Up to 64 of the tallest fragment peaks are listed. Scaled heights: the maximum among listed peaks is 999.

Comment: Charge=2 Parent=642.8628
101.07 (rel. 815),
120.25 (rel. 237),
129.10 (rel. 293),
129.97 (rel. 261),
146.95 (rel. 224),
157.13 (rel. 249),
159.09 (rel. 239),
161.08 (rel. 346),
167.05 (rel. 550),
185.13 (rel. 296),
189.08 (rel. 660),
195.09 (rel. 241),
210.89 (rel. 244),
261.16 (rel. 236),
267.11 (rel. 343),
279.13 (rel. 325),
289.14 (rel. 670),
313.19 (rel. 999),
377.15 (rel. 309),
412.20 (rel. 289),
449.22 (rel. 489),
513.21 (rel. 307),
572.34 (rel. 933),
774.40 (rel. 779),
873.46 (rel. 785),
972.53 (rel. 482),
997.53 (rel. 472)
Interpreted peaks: 101.07 is imm. Q; 129.10 is y1-H2O; 157.13 is a2; 185.13 is b2; 261.16 is y2; 313.19 is b3; 572.34 is y5; 774.40 is y7; 873.46 is y8; 972.53 is y9
Sequence: LAQVVSDPTLNK
Certainty: 99%
Alternatives: none in contention
Molecular formula: C56H97N15O19; Precursor mass error: +2.0 ppm; Share of listed intensity explained: 49%; Backbone bonds with an ion: 6 of 11; Measured neutral mass: 1283.711 Da; Order not shown by the fragments: L1-A2, S6-D7, P8-L10, N11-K12

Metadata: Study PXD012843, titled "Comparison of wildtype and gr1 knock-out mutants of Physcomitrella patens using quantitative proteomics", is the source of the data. Material from Physcomitrium patens was analysed. Recorded for this sample: material: protonema; treatment: high light; time: 1 h; mixed genotypes: wild type background (plastid roGFP2 sensor line) and gr1 knockout. The digestion used trypsin. MS2 spectra: HCD, acquired on Q Exactive.